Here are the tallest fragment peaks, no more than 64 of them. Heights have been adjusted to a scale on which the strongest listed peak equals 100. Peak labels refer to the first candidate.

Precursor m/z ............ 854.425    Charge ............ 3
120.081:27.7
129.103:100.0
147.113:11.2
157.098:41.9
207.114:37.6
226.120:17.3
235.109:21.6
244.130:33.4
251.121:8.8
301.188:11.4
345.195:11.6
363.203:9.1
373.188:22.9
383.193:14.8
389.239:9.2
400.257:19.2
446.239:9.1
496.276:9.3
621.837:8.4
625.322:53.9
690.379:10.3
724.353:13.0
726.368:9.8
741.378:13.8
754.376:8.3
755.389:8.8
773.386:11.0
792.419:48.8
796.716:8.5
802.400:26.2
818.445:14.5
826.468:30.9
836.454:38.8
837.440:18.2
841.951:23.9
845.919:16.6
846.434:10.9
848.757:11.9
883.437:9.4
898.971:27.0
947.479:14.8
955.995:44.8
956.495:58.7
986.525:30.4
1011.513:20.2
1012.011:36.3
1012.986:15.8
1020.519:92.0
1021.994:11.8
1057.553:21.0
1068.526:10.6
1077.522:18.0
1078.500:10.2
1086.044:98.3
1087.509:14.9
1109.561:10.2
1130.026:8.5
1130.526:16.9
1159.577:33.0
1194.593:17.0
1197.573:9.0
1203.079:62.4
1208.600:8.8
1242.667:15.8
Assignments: imm(F) (120.081); a2 (129.103); y1 (147.113); b2 (157.098); SF-CO internal (207.114); b3-H2O (226.120); SF internal (235.109); b3 (244.130); b4-H2O (373.188); y3 (389.239); y11++ (621.837); y12++ (690.379); y13-NH3++ (755.389); y20+++ (773.386); y14++ (792.419); y15++ (841.951); precursor-NH3+++ (848.757); y16++ (898.971); y17-NH3++ (947.479); y17++ (955.995); y17++ 13C (956.495); y8 (986.525); y18-H2O++ (1011.513); y18-NH3++ (1012.011); y18++ (1020.519); y9 (1057.553); y19-NH3++ (1077.522); b20-NH3++ (1078.500); y19++ (1086.044); y20++ (1159.577); y21++ (1203.079); y11 (1242.667)
Match: GVSFMENNVGFHGKAPNKEELEK - 99%
Molecular formula: C112H173N31O36S
Bond coverage: 14 of 22
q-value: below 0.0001
Protein's organism: Methanococcus maripaludis
Precursor neutral mass: 2560.253 Da
Order taken from the database: G1-V2, G10-F11, G13-K14, P16-E20, L21-E22

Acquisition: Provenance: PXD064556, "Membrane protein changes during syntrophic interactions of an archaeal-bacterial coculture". The study covers Nitratidesulfovibrio vulgaris str. Hildenborough and Methanococcus maripaludis S2. Conditions of this sample: material: whole cells; medium: CCMA medium, anaerobic, 37 °C; time: stationary phase. Enzyme: trypsin. Instrument: Orbitrap Exploris 480; fragmentation: HCD.